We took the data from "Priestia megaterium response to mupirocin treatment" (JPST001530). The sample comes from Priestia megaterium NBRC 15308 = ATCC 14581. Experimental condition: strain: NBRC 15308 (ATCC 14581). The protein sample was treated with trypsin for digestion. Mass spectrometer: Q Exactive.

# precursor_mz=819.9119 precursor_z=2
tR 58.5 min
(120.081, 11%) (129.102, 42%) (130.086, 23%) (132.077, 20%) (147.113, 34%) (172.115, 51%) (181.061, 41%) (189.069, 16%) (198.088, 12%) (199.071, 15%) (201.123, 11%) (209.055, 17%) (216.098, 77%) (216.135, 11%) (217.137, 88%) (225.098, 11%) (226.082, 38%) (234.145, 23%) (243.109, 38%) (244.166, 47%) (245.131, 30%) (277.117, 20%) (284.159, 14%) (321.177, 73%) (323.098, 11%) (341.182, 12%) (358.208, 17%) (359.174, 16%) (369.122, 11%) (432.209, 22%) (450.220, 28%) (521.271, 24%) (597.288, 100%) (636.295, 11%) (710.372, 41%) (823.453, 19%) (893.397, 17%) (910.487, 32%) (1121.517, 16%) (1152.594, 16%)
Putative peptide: MLNQNQSLIFESSK (99%)
Mods: none
Chemical formula: C70H115N19O24S
Intensity explained: 59%
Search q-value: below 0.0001
Source protein: Probable glycine dehydrogenase (decarboxylating) subunit 2 (gcvPB, A0A0B6ANM3)
Residues: 1-14
Species: Priestia megaterium
Precursor neutral mass: 1637.809 Da
Order taken from the database: M1-L2, N5-Q6
Annotated peaks:
(120.081, 11%)(immonium F) (129.102, 42%)(y1-H2O) (130.086, 23%)(y1-NH3) (132.077, 20%)(unknown) (147.113, 34%)(y1) (172.115, 51%)(unknown) (181.061, 41%)(unknown) (189.069, 16%)(unknown) (198.088, 12%)(unknown) (199.071, 15%)(unknown) (201.123, 11%)(int(SL)) (209.055, 17%)(unknown) (216.098, 77%)(unknown) (216.135, 11%)(y2-H2O) (217.137, 88%)(a2) (225.098, 11%)(unknown) (226.082, 38%)(unknown) (234.145, 23%)(y2) (243.109, 38%)(int(NQ)) (244.166, 47%)(unknown) (245.131, 30%)(b2) (277.117, 20%)(int(FE)) (284.159, 14%)(unknown) (321.177, 73%)(y3) (323.098, 11%)(unknown) (341.182, 12%)(unknown) (358.208, 17%)(unknown) (359.174, 16%)(b3) (369.122, 11%)(unknown) (432.209, 22%)(y4-H2O) (450.220, 28%)(y4) (521.271, 24%)(unknown) (597.288, 100%)(y5) (636.295, 11%)(unknown) (710.372, 41%)(y6) (823.453, 19%)(y7) (893.397, 17%)(unknown) (910.487, 32%)(y8) (1121.517, 16%)(unknown) (1152.594, 16%)(y10)
Likely interfering peptide: SQMGIDIEQDYNPK, 2+, precursor 819.38. Ions: 216.10 b2, 244.17 y2, 358.21 y3, 521.27 y4, 636.30 y5, 893.40 y7, 1121.52 y9